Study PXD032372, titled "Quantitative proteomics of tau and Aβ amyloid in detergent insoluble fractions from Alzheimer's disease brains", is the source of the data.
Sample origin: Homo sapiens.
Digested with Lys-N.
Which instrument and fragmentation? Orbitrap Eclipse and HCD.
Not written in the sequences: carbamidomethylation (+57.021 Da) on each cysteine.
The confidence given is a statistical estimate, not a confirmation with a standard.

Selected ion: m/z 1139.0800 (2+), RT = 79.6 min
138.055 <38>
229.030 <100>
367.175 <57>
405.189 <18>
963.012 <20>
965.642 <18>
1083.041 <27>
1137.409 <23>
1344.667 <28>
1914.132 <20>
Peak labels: 367.175 is y3 | 1344.667 is y11
Leading candidate: KKLGTEEFPLIDQTFYPNH [0.60]
Precursor neutral mass: 2276.145 Da